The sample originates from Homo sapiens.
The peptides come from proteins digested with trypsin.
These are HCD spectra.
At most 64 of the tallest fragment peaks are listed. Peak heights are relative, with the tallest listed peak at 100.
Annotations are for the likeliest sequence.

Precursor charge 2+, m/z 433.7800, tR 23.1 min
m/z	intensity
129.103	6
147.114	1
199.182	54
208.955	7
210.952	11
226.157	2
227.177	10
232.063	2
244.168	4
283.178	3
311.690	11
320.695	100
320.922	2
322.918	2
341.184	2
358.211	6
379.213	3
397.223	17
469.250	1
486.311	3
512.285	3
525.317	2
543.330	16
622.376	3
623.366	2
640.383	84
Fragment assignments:
y1: 147.114
y2: 244.168
y3: 358.211
y4: 486.311
y5: 543.330
y6: 640.383
y6^2: 320.695
b2: 227.177
y1-18: 129.103
y2-18: 226.157
y3-17: 341.184
a2: 199.182
int(PGK): 283.178
int(PGKN): 397.223
Proposed peptides: {"LIPGKNPK": "very strong"}
Calculated monoisotopic mass: 865.5385 Da
Precursor error: +8.0 ppm
Intensity explained: 86%
Backbone bonds with an ion: 6 of 7
Protein match: Guanylate-binding protein 4 (GBP4, Q96PP9)
Order not fixed by the main ion series: none